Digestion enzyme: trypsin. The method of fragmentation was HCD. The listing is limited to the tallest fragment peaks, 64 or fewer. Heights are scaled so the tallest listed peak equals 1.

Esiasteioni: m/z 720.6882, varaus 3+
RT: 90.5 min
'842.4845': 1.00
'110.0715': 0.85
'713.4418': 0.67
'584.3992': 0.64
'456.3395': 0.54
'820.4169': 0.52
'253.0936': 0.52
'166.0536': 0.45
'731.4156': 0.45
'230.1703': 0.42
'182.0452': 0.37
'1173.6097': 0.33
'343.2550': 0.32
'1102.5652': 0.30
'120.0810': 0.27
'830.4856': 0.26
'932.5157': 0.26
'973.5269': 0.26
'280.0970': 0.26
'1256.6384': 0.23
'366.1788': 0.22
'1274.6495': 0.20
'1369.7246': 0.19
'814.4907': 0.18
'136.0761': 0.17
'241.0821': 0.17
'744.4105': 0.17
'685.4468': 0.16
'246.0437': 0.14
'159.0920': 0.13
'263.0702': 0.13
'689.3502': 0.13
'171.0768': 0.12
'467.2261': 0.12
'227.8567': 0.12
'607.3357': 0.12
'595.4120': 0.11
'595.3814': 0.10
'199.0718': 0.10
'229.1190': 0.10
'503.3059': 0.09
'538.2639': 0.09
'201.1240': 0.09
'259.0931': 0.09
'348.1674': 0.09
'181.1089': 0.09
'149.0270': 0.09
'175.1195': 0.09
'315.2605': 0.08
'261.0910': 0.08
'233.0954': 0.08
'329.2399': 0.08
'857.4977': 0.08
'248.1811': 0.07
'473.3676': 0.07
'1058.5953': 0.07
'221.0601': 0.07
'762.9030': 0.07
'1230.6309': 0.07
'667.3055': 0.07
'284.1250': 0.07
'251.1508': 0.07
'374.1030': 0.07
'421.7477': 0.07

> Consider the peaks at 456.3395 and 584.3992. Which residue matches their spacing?
A gap of 128.0597 fits glutamine (Q), residue mass 128.0586.

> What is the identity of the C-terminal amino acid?
The residue is methionine (M).

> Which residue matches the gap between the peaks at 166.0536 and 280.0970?
The residue matching the gap of 114.0434 is asparagine (N), residue mass 114.0429.

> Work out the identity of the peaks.
y1 +M[+15.9949] 166.0536 | y2 +N 280.0970 | b1 +[+229.1629]-L 343.2550 | b2 +L 456.3395 | b3 +Q 584.3992 | b4 +E 713.4418 | b5 +E 842.4845 | b6 +M 973.5269 | b7 +E 1102.5652 | b8 +A 1173.6097 | b9 +T 1274.6495 | b11^2+ +LH 762.9030 | b12^2+ +D 820.4169 | y2-17 263.0702 | b9-18 1256.6384 | b10-18 1369.7246 | a1 315.2605 | a4 685.4468 | a5 814.4907 | internal-DI-28 201.1240 | internal-DI 229.1190 | internal-EM-28 233.0954 | internal-EE-18 241.0821 | internal-LH 251.1508 | internal-HD 253.0936 | internal-EE 259.0931 | internal-EM 261.0910 | internal-LHD 366.1788 | internal-TLHD 467.2261 | immonium H 110.0715 | tag ion 230.1703

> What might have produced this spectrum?
[+229.1629]-LLQEEMEATLHDIQNM[+15.9949] - high, 99%